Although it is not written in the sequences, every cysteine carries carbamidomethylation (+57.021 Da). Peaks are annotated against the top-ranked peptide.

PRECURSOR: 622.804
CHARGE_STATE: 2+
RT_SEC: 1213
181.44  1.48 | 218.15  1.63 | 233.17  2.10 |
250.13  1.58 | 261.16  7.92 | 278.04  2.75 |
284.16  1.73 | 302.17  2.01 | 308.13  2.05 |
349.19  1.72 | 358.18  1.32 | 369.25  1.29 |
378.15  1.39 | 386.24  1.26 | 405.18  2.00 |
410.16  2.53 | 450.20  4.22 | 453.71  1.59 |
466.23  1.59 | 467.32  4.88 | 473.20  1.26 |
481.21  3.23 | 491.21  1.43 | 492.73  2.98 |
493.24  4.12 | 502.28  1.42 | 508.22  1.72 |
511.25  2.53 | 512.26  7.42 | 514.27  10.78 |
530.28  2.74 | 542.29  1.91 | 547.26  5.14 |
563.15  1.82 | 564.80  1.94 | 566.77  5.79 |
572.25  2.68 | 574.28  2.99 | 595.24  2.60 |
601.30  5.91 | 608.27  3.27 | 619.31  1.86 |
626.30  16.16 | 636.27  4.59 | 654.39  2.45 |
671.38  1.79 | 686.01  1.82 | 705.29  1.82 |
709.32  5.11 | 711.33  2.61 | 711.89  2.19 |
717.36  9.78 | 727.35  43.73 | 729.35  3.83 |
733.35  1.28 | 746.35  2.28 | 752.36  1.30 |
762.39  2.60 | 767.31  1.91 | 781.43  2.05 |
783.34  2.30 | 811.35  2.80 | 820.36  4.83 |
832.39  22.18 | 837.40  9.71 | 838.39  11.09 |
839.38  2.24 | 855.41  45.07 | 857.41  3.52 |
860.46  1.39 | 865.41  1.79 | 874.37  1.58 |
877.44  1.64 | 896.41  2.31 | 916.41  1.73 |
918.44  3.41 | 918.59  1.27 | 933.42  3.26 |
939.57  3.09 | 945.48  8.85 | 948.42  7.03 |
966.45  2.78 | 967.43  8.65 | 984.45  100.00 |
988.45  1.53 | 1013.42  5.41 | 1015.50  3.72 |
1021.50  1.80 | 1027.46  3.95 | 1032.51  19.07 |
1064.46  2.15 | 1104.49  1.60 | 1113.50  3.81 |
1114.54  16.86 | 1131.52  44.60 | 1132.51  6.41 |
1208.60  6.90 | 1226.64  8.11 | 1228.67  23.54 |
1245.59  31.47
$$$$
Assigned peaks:
218.15  y2 +AK
349.19  y3 +M
512.26  y4 +Y
626.30  y5 +N
727.35  y6 +T
855.41  y7 +Q
984.45  y8 +E
492.73  y8(2+)
1131.52  y9 +F
261.16  b2 +LF
619.31  b5 +EQT
733.35  b6 +N
896.41  b7 +Y
1027.46  b8 +M
837.40  y7-H2O
838.39  y7-NH3
966.45  y8-H2O
967.43  y8-NH3
1113.50  y9-H2O
601.30  b5-H2O
233.17  a2
473.20  internal-EQTN
Top hit: LFEQTNYMAK - very high
Modifications: none | Formula: C56H85N13O17S | Theoretical neutral mass: 1243.5907 Da | Intensity explained: 49% | Backbone bonds with an ion: 8 of 9 | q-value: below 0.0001 | Precursor neutral mass: 1243.593 Da

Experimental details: Species of origin: Phytophthora nicotianae. The sample: material: zoospore flagella membrane fraction; time: zoospore stage; medium: V8 liquid medium, then 2% water agar for 7 days, zoospores released in water; extract: membrane-enriched (Mem-PER), SDS-PAGE gel band in-gel tryptic digest. The digesting enzyme was trypsin. Mass spectrometer: timsTOF Pro.